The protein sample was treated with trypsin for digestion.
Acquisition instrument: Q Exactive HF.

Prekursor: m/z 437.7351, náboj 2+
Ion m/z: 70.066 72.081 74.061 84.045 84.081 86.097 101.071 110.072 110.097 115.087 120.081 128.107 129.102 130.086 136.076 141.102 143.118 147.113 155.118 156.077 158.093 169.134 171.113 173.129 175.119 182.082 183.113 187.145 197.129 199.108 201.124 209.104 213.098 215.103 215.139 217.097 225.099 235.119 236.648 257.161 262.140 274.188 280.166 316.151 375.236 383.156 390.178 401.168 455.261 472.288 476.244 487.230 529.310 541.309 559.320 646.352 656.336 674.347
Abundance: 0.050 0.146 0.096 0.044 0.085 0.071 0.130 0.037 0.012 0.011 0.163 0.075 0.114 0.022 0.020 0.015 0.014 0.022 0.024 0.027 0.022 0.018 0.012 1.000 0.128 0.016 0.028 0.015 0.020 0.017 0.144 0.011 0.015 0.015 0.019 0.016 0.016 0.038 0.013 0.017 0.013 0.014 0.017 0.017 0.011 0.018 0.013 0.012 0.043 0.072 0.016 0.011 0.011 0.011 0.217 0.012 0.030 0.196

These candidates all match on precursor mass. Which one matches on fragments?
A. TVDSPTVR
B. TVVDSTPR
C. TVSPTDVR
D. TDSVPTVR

Candidate A, TVDSPTVR.

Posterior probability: 99%
Peak annotations: 173.129 is a2+, 559.320 is y5+, 674.347 is y6+, 72.081 is immonium V, 201.124 is b2+, 175.119 is y1+, 74.061 is a1+, 472.288 is y4+, 70.066 is immonium P, 455.261 is y4-NH3+, 656.336 is y6-H2O+, 183.113 is b2-H2O+, 158.093 is y1-NH3+, 257.161 is y2-NH3+, 199.108 is int. PT, 280.166 is y5++, 316.151 is b3+, 215.103 is int. VD, 274.188 is y2+, 236.648 is y4++, 171.113 is int. PT-CO, 401.168 is int. DSPT, 541.309 is y5-H2O+, 375.236 is y3+